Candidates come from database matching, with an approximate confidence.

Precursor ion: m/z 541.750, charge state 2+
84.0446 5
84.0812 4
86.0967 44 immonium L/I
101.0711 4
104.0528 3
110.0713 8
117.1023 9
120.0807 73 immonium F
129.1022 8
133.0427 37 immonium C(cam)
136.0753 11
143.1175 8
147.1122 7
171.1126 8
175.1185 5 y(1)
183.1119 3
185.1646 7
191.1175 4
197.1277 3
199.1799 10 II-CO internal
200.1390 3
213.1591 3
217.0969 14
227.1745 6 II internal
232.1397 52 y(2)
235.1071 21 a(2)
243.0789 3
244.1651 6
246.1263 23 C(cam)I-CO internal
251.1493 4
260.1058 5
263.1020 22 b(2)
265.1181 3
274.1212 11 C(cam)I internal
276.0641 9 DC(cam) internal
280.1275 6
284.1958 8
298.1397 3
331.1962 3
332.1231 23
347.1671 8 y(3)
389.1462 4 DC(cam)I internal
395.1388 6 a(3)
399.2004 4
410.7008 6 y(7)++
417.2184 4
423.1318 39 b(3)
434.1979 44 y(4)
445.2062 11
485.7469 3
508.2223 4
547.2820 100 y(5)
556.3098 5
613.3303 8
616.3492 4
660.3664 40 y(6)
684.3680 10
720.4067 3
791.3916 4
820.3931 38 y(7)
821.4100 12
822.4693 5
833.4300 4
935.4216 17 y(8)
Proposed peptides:
* FDC(cam)IISDGR 0.99
PTMs: carbamidomethylation on C3; Share of listed intensity explained: 71%; Order not shown by the fragments: none

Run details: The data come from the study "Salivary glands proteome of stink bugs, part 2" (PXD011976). The sample is from Nezara viridula. Conditions of this sample: material: salivary glands; sex and stage: mature female; extract: soluble protein extract, trypsin digest. Protein digestion was performed with trypsin. Spectrometer: Q Exactive Plus.